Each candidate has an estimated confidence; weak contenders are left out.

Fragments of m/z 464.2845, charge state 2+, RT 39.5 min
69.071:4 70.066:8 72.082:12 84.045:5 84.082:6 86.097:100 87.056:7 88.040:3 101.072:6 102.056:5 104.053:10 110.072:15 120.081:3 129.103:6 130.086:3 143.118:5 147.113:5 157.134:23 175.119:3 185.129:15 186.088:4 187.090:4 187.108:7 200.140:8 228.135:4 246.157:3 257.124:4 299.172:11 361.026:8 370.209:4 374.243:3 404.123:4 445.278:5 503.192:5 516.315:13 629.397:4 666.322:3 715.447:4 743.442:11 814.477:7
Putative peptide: IANIAANIK (near certain)
Modified residues: none | Elemental formula: C41H74N12O12 | Theoretical neutral mass: 926.5549 Da | Error: -0.5 ppm | Bond coverage: 7 of 8 | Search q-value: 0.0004 | Protein: Precorrin-6y C5,15-methyltransferase (Decarboxylating), CbiE subunit (Pden_2538, A1B531) | Position in protein: 282-290 | Species: Paracoccus denitrificans | Observed mass: 926.554 Da
Fragment matches:
86.097 immonium L/I
157.134 a2
185.129 b2
516.315 y5
299.172 b3
743.442 y7
200.140 int. NI-28
814.477 y8
87.056 immonium N
129.103 y1-18
84.082 immonium K-17
147.113 y1
445.278 y4
257.124 int. AAN
228.135 int. NI
629.397 y6
186.088 int. AN
370.209 int. ANIA
130.086 y1-17
374.243 y3

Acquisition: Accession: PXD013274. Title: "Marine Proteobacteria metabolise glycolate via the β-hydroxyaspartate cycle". Source species: Paracoccus denitrificans PD1222. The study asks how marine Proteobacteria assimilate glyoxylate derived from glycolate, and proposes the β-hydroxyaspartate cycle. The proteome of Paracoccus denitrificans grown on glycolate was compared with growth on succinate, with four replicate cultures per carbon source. Recorded for this sample: strain: PD1222; material: cells; time: mid-exponential phase; extract: SDS lysate, tryptic peptides (SP3). Cleavage enzyme: trypsin. The instrument was Q Exactive.